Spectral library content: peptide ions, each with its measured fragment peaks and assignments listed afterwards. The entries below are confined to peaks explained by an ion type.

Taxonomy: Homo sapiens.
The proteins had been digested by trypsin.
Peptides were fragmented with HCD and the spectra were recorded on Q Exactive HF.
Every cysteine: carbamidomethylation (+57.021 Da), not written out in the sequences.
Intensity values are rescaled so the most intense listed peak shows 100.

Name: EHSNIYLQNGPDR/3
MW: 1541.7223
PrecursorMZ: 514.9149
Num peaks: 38
136.076 100 immonium Y
155.082 5 int GP
157.109 3 y1-H2O
158.092 7 y1-NH3
175.119 59 y1
185.093 3 int PD-CO
202.082 4 int SN
213.087 5 int PD
225.098 4 int HS
226.082 4 b4-NH3++
239.115 4 a2
242.149 5 int LQ
249.098 15 b2-H2O
267.108 17 b2
290.146 10 y2
315.167 3 int SNI
336.132 6 b3-H2O
354.139 5 b3
370.172 5 y3-NH3
427.196 5 y4-NH3
444.220 35 y4
450.174 21 b4-H2O
468.184 18 b4
541.236 17 y5-NH3
553.275 14 a5
558.263 44 y5
563.257 18 b5-H2O
581.268 44 b5
668.311 4 y6-H2O
669.297 31 y6-NH3
686.322 27 y6
716.335 5 a6
726.324 7 b6-H2O
727.310 5 b6-NH3
744.330 21 b6
782.380 7 y7-NH3
799.409 16 y7
857.413 4 b7
Certainty: firm